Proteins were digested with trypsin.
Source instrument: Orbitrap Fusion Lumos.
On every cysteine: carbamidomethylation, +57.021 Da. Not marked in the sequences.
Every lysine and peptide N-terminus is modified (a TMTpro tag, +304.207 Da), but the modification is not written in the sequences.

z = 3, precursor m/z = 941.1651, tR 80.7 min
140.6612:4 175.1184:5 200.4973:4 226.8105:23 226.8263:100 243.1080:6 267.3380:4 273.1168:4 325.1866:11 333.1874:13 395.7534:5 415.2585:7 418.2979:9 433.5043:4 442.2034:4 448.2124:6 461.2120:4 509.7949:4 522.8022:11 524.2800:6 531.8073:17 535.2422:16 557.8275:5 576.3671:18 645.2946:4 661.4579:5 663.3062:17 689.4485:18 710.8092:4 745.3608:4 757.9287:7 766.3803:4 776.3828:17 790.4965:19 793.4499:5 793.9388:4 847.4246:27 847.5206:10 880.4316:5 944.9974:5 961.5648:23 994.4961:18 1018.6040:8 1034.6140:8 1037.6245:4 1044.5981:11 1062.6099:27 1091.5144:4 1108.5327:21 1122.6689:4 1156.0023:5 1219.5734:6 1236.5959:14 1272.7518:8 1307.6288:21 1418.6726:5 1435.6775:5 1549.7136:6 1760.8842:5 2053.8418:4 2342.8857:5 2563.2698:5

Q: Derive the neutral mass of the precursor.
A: M = (m/z − 1.00728) × 3 = 2820.473 Da.

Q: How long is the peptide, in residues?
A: Residues: 24.

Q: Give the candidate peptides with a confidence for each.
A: LGTLTGNTPLNQAQNFALQSDSAR
Posterior probability: 0.99
Other possibilities: none in contention

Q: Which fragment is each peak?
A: [(175.1184, "y1 +R"), (333.1874, "y3 +SA"), (448.2124, "y4 +D"), (535.2422, "y5 +S"), (663.3062, "y6 +Q"), (776.3828, "y7 +L"), (847.4246, "y8 +A"), (994.4961, "y9 +F"), (1108.5327, "y10 +N"), (1236.5959, "y11 +Q"), (1307.6288, "y12 +A"), (1435.6775, "y13 +Q"), (1549.7136, "y14 +N"), (880.4316, "y16²⁺ +PL"), (418.2979, "b1 +L"), (576.3671, "b3 +GT"), (689.4485, "b4 +L"), (790.4965, "b5 +T"), (847.5206, "b6 +G"), (961.5648, "b7 +N"), (1062.6099, "b8 +T"), (1272.7518, "b10 +PL"), (645.2946, "y6-H2O"), (1091.5144, "y10-NH3"), (1219.5734, "y11-NH3"), (1418.6726, "y13-NH3"), (1044.5981, "b8-H2O"), (661.4579, "a4"), (1034.6140, "a8"), (243.1080, "NQ internal"), (273.1168, "TGN internal"), (325.1866, "PLN internal"), (442.2034, "NQAQ internal"), (461.2120, "AQNF internal"), (524.2800, "PLNQA internal")]